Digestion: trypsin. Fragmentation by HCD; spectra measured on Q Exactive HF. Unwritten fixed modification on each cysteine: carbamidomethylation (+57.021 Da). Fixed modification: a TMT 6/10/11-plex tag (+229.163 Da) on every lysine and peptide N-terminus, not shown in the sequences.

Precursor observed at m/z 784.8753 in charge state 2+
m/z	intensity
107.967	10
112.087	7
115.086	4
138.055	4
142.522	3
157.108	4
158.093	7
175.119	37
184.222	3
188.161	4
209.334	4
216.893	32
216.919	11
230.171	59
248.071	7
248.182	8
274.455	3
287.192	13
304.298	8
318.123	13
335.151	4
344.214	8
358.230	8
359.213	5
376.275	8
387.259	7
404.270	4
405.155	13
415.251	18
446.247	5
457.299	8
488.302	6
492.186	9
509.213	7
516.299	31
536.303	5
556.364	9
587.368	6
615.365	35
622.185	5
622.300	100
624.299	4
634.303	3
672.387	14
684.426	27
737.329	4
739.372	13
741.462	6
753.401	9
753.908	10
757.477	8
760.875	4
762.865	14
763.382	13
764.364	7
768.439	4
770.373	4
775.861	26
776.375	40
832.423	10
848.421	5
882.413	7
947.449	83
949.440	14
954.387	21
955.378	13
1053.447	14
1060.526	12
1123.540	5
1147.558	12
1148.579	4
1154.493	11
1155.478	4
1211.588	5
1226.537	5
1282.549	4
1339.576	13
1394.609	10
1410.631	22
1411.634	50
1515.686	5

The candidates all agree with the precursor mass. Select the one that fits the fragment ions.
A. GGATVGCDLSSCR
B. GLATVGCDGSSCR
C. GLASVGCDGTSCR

Best fit: A

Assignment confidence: secure, 99%
Fragment matches: y1 at 175.12, y2 at 335.15, y4 at 509.21, y5 at 622.30, y6 at 737.33, y8 at 954.39, y9 at 1053.45, y10 at 1154.49, y12 at 1282.55, b1 at 287.19, b2 at 344.21, b3 at 415.25, b4 at 516.30, b5 at 615.37, b6 at 672.39, b7 at 832.42, b8 at 947.45, b9 at 1060.53, b10 at 1147.56, b12 at 1394.61, y1-H2O at 157.11, y1-NH3 at 158.09, y2-NH3 at 318.12, y3-NH3 at 405.16, y4-NH3 at 492.19, a3 at 387.26, a4 at 488.30, a5 at 587.37, prec-H2O 2+ at 775.86, int SC at 248.07, R-NH3 immonium at 112.09, cleaved tag at 230.17